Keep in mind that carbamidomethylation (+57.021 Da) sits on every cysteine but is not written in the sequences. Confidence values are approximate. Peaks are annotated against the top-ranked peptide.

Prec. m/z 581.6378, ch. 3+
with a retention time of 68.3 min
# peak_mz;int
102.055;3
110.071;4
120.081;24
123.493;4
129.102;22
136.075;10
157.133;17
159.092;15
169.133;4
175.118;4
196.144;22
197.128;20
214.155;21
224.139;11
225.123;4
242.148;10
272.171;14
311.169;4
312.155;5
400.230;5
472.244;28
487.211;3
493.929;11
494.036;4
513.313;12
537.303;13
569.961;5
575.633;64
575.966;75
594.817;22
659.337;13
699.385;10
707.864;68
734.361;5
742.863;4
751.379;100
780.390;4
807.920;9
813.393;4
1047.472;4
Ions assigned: y1 at 175.118, y2 at 272.171, y3 at 400.230, y4 at 513.313, y5 at 699.385, y8 2+ at 537.303, y9 2+ at 594.817, y10 2+ at 659.337, y11 2+ at 707.864, y11 3+ at 472.244, y12 2+ at 751.379, y13 2+ at 807.920, b2 at 242.148, y12-NH3 2+ at 742.863, b2-H2O at 224.139, b2-NH3 at 225.123, b3-H2O at 311.169, b3-NH3 at 312.155, a2 at 214.155, prec-H2O 3+ at 575.633, immonium E at 102.055, immonium F at 120.081, immonium W at 159.092, prec-H2O 3+ 13C at 575.966
Sequence: QLSPEDRAFWLQPR
Confidence: secure, 99%
Modifications: none
Formula: C79H119N23O22
Calculated monoisotopic mass: 1741.8900 Da
Error: +0.9 ppm
Intensity explained: 79%
Bond coverage: 11 of 13
Protein's organism: Homo sapiens
Neutral mass: 1741.892 Da
Residues the ladder does not order: R7-F9

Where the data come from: Material from Homo sapiens was analysed. Experimental condition: clinical group: acute myeloid leukemia; method: Q Exactive LC-MS/MS. Enzyme: trypsin. The experiment used HCD for fragmentation.